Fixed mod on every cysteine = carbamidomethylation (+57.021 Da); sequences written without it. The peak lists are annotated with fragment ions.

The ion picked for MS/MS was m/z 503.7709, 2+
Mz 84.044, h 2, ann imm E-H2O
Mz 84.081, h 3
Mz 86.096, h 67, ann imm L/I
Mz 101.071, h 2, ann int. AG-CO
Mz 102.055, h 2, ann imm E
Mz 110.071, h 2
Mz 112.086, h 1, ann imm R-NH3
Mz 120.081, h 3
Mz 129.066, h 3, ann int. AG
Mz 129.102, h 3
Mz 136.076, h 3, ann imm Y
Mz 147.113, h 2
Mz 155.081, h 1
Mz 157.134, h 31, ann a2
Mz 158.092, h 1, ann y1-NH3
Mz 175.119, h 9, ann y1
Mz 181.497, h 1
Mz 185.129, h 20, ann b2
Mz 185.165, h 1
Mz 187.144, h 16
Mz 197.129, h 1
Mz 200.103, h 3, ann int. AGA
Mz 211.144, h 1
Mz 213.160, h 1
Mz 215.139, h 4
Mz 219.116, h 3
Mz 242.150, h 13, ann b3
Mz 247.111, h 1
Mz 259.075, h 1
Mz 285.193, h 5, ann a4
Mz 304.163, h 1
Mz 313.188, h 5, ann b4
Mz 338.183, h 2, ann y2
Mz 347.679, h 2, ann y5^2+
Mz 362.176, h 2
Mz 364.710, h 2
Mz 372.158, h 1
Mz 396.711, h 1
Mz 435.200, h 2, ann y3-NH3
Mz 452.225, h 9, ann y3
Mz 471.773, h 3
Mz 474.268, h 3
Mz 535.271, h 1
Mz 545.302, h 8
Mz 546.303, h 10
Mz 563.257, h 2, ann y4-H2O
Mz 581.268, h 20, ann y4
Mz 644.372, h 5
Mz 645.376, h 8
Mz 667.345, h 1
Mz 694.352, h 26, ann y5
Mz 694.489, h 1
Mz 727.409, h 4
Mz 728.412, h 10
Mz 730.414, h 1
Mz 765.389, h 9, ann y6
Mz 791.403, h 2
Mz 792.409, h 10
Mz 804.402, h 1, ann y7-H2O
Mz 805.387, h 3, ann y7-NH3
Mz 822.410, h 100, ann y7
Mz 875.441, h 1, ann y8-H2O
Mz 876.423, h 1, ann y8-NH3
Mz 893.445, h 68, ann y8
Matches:
1. IAGALENYR, probability 0.99
Mods: none; Chemical formula: C44H71N13O14; Matched intensity: 77%; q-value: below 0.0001; Taxon: Toxoplasma gondii; Precursor neutral mass: 1005.527 Da; Order not fixed by the main ion series: none
Apparently also in the isolation window: TLM[Oxidation]VAAVER, charge 2, m/z 503.27; its peaks: b2 215.139, y2 304.163, b3 362.176, y4 474.268, y5 545.302, y6 644.372, y7 791.403

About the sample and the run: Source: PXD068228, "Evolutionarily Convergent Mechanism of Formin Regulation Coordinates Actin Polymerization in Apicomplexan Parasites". The sample originates from Toxoplasma gondii ME49. Recorded for this sample: strain: ME49; extract: in-gel tryptic digest. Protease used: trypsin. The measurements were made on Orbitrap Eclipse.